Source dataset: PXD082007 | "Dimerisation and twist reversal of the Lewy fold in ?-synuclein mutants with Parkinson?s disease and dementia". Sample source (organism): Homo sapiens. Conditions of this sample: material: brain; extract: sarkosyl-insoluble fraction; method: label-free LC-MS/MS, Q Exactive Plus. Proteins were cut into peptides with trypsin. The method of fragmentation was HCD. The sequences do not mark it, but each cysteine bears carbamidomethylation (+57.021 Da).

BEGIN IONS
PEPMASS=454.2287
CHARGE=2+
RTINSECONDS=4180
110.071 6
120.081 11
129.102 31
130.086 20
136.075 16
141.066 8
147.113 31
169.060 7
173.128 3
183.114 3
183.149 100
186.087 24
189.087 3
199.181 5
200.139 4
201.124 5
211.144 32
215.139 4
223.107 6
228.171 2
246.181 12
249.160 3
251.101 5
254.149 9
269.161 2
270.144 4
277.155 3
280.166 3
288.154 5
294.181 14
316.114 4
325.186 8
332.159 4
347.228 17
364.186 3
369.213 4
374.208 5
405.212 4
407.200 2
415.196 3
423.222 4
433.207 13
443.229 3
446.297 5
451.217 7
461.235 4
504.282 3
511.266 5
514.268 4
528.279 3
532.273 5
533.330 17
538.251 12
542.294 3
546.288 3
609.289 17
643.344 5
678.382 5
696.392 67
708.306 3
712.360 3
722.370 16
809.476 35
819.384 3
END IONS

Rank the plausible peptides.
* ANLADEFK, 99%

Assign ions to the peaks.
ion	m/z
y1-H2O+	129.102
y1+	147.113
b2+	186.087
y1-NH3+	130.086
y5+	609.289
y6+	722.370
y2+	294.181
y4+	538.251
F immonium	120.081
b2-NH3+	169.060
y3-H2O+	405.212
y3+	423.222
int. ADE	316.114
y7-NH3+	819.384
y2-NH3+	277.155

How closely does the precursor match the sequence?
That is an error of -2.0 ppm, since the calculated m/z is 454.2296.

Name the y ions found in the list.
y1, y2, y3, y4, y5 and y6.

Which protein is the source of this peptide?
Aconitate hydratase, mitochondrial (ACO2, Q99798), residues 316 to 323.